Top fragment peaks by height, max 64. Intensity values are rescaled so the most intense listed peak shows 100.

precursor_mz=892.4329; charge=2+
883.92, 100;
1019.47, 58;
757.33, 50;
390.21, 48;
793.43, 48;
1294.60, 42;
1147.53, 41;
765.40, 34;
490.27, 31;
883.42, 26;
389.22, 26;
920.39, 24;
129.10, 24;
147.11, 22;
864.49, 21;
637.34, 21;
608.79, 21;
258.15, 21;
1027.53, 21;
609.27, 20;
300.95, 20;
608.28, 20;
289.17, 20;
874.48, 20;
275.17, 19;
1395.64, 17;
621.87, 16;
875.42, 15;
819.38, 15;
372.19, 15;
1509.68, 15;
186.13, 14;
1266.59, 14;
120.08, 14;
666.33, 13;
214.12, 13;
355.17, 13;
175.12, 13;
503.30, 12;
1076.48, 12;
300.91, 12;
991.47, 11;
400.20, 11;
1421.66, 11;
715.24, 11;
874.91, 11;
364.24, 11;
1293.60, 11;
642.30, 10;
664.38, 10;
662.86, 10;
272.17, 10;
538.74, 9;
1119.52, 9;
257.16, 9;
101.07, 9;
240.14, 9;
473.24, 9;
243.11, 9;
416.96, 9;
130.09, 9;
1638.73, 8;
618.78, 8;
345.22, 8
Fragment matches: 101.07 -> imm(Q) | 120.08 -> imm(F) | 129.10 -> y1-H2O | 130.09 -> y1-NH3 | 147.11 -> y1 | 243.11 -> int(NQ) | 257.16 -> y2-H2O | 258.15 -> y2-NH3 | 275.17 -> y2 | 372.19 -> y3-NH3 | 389.22 -> y3 | 400.20 -> b3 | 473.24 -> y4-NH3 | 490.27 -> y4 | 538.74 -> b9++ | 637.34 -> y5 | 642.30 -> b5 | 757.33 -> b6 | 765.40 -> y7 | 819.38 -> b14++ | 883.42 -> precursor-H2O++ | 883.92 -> precursor-NH3++ | 920.39 -> b7 | 991.47 -> a8 | 1019.47 -> b8 | 1027.53 -> y9 | 1076.48 -> b9 | 1119.52 -> a10 | 1147.53 -> b10 | 1294.60 -> b11 | 1395.64 -> b12 | 1509.68 -> b13
Proposed sequence: RNENQDYVGAFTNQK 0.99
Modifications: none | Calculated mass: 1782.8285 Da | Precursor error: +12.7 ppm | Share of listed intensity explained: 60% | Bond coverage: 11 of 14 | Neutral mass: 1782.851 Da

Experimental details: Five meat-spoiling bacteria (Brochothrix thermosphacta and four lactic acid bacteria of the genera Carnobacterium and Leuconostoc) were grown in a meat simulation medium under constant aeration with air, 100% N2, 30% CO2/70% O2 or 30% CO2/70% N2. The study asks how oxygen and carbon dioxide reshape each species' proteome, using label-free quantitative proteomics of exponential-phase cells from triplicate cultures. The protease used was trypsin. Peptides were fragmented with HCD and the spectra were recorded on Q Exactive HF-X.